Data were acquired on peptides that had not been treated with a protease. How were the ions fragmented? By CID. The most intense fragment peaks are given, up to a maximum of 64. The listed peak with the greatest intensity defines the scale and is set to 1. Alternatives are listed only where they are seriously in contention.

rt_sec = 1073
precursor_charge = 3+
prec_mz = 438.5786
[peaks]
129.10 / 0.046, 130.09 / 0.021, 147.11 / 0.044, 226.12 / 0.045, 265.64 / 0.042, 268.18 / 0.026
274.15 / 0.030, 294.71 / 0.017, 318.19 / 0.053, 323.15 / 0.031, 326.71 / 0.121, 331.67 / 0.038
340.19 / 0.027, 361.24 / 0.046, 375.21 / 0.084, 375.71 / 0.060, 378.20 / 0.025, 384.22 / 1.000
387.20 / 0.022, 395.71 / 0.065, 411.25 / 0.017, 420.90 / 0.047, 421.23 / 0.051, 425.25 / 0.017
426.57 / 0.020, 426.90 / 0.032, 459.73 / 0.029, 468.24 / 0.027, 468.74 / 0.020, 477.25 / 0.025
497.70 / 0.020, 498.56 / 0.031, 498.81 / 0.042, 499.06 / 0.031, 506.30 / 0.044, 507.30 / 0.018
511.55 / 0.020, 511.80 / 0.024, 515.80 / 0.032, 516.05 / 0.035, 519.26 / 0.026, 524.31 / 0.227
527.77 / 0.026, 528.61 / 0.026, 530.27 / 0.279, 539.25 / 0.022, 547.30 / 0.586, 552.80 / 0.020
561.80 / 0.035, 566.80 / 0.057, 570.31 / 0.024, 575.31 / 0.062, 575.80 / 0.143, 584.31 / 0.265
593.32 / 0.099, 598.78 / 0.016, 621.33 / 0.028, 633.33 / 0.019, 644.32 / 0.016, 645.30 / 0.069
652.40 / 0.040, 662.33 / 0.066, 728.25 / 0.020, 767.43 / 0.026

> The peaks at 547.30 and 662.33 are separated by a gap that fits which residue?
The residue matching the gap of 115.03 is aspartate (D), residue mass 115.03.

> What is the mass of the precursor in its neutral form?
1312.714 Da, which is the difference m/z − 1.00728 multiplied by 3.

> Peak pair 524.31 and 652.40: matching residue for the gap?
The peaks are 128.09 apart, matching lysine (K) with residue mass 128.09.

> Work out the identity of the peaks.
y1 147.11, y3 361.24, y4 524.31, y5 652.40, y5 2+ 326.71, y6 767.43, y6 2+ 384.22, y9 2+ 593.32, b4 547.30, b4 2+ 274.15, b5 662.33, b5 2+ 331.67, b6 2+ 395.71, b7 2+ 477.25, b8 2+ 527.77, b9 2+ 584.31, y1-H2O 129.10, y1-NH3 130.09, y4-H2O 506.30, y5-NH3 2+ 318.19, y6-H2O 2+ 375.21, y6-NH3 2+ 375.71, b2-NH3 268.18, b4-NH3 530.27, b4-NH3 2+ 265.64, b5-H2O 644.32, b5-NH3 645.30, b5-NH3 2+ 323.15, b6-NH3 2+ 387.20, b7-H2O 2+ 468.24, b7-NH3 2+ 468.74, b8-NH3 2+ 519.26, b9-H2O 2+ 575.31, b9-NH3 2+ 575.80

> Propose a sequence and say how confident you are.
KRFDDKYTLK - 99%

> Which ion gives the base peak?
m/z 384.22 is identified as y6 2+, representing the last 6 residues (DKYTLK), charge 2+.

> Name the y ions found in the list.
y1, y3, y4, y5, y6 and y9.

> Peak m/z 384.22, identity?
The m/z 384.22 peak is y6 2+, meaning the last 6 residues (DKYTLK), charge 2+.

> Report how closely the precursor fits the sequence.
The mass error is 0.0 ppm, as the calculated m/z is 438.5786.